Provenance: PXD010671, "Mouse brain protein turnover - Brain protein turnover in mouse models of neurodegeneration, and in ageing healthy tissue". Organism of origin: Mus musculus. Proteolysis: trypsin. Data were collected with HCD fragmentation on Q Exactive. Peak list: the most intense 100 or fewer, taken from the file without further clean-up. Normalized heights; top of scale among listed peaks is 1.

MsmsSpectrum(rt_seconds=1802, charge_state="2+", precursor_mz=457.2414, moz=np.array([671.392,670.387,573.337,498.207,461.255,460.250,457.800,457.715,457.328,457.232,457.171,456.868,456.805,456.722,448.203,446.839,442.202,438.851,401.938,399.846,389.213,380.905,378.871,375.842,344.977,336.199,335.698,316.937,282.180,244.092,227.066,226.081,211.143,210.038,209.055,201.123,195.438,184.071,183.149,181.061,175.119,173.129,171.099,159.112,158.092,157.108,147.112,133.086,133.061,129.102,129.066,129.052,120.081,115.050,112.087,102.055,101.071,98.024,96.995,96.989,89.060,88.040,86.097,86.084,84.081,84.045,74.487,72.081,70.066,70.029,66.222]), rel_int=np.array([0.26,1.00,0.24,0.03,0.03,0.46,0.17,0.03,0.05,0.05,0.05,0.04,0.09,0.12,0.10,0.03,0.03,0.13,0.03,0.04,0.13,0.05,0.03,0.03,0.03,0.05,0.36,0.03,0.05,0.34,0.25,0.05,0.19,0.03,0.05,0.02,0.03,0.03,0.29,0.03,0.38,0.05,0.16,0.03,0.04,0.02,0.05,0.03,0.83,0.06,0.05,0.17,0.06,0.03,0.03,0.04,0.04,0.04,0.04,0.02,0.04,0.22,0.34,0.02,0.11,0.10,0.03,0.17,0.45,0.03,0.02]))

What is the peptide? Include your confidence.
DQPLAVDR
How sure: 0.98

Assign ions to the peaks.
imm. P (70.066), imm. V (72.081), imm. Q-NH3 (84.045), imm. L/I (86.097), a1 (88.040), imm. Q (101.071), imm. R-NH3 (112.087), y1-H2O (157.108), y1-NH3 (158.092), y1 (175.119), PL-CO internal (183.149), PL internal (211.143), b2-H2O (226.081), b2-NH3 (227.066), b2 (244.092), PLA internal (282.180), y6^2 (335.698), y6^2 isotope (336.199), y3 (389.213), y4 (460.250), y4 isotope (461.255), y5 (573.337), y6 (670.387), y6 isotope (671.392)

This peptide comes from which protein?
Nitric oxide synthase 1 (Nos1, Q9Z0J4), residues 144 to 151; number of other genes with the same peptide: 1.

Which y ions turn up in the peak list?
y1, y3, y4, y5 and y6.

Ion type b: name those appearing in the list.
b2.

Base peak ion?
The identity of the m/z 670.387 peak is y6: the last 6 residues (PLAVDR), charge 1+.